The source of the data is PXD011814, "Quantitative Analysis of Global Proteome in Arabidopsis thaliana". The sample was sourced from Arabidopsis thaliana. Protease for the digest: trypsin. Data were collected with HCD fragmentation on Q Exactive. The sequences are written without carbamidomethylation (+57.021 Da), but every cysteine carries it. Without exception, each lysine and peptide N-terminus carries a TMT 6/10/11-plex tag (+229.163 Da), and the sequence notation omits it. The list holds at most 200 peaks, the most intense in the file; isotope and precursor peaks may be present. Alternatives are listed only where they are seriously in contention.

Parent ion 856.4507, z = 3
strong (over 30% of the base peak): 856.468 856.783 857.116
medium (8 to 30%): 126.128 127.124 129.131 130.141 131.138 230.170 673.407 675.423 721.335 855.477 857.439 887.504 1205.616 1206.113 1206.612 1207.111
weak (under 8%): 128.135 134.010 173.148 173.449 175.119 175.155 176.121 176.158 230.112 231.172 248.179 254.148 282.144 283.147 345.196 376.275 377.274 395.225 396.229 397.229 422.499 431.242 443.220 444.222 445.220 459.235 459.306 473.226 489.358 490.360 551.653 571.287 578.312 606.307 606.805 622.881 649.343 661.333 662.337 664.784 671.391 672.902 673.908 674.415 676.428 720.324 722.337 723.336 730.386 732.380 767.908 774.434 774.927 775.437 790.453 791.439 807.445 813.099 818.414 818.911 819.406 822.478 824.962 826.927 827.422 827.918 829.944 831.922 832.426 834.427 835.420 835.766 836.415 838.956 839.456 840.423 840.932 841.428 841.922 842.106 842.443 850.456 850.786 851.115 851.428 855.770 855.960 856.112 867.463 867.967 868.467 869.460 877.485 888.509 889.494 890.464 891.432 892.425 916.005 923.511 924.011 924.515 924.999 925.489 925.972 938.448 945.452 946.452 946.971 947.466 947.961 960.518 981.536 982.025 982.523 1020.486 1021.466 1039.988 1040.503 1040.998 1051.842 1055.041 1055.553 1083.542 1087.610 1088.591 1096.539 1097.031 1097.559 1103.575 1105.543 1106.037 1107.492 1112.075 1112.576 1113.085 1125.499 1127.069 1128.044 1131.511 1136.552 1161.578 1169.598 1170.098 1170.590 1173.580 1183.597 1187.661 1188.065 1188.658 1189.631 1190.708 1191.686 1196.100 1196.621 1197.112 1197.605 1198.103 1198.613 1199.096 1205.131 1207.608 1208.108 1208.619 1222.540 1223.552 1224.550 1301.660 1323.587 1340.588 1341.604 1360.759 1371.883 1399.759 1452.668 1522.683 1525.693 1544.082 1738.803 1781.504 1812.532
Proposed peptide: DNFDLGESDTKPDGELK
Posterior probability: 0.99
Elemental formula: C103[13C]12H182N23[15N]3O39 | Error: -2.7 ppm | Matched intensity: 33% | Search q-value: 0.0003 | Order not shown by the fragments: G14-E15
Identified fragments: 126.128 = reporter | 127.124 = reporter | 128.135 = reporter | 129.131 = reporter | 130.141 = reporter | 131.138 = reporter | 230.170 = tag ion | 231.172 = tag ion iso1 | 345.196 = b1 | 376.275 = y1 | 431.242 = a2 | 459.235 = b2 | 489.358 = y2 | 490.360 = y2 iso1 | 578.312 = a3 | 606.307 = b3 | 622.881 = y7++ | 671.391 = int(DTKP) | 673.407 = y8++ | 673.908 = y8++ iso1 | 674.415 = y8++ iso2 | 675.423 = y4 | 676.428 = y4 iso1 | 721.335 = b4 | 722.337 = b4 iso1 | 723.336 = b4 iso2 | 774.434 = y10++ | 790.453 = y5 | 829.944 = y11-H2O++ | 831.922 = b11-H2O++ | 832.426 = b11-H2O++ iso1 | 834.427 = b5 | 838.956 = y11++ | 839.456 = y11++ iso1 | 840.932 = b11++ | 841.428 = b11++ iso1 | 841.922 = b11++ iso2 | 850.456 = precursor-H2O+++ | 850.786 = precursor-NH3+++ | 851.115 = precursor-NH3+++ iso1 | 867.463 = y12++ | 867.967 = y12++ iso1 | 868.467 = y12++ iso2 | 887.504 = y6 | 888.509 = y6 iso1 | 891.432 = b6 | 924.011 = y13++ | 924.515 = y13++ iso1 | 938.448 = b13-NH3++ | 946.971 = b13++ | 947.466 = b13++ iso1 | 947.961 = b13++ iso2 | 981.536 = y14++ | 1020.486 = b7 | 1039.988 = b15++ | 1055.041 = y15++ | 1096.539 = b16++ | 1103.575 = y16-NH3++ | 1107.492 = b8 | 1112.075 = y16++ | 1112.576 = y16++ iso1 | 1113.085 = y16++ iso2 | 1222.540 = b9 | 1223.552 = b9 iso1 | 1224.550 = b9 iso2 | 1323.587 = b10